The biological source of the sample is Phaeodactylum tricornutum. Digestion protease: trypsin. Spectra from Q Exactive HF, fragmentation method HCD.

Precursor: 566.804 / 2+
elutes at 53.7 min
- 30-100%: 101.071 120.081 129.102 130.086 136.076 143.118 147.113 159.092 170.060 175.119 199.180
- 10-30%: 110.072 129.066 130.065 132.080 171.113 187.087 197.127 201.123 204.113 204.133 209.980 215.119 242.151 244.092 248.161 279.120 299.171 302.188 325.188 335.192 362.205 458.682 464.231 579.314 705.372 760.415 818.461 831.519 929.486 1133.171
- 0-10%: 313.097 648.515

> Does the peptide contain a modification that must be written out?
Modifications to report: none.

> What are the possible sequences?
* WQLGAIESTK, probability 99%

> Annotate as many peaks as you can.
101.071 (Q immonium), 129.102 (y1-18), 130.086 (y1-17), 147.113 (y1), 159.092 (W immonium), 242.151 (int(LGA)), 248.161 (y2), 299.171 (int(QLG)), 335.192 (y3), 464.231 (y4), 705.372 (y7), 818.461 (y8), 929.486 (y9-17)

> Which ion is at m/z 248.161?
m/z 248.161 represents y2, namely the last 2 residues (TK), charge 1+.

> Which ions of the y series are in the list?
y1, y2, y3, y4, y7 and y8.

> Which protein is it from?
Uncharacterized protein (PHATRDRAFT_48533, B7G7K9), residues 130 to 139.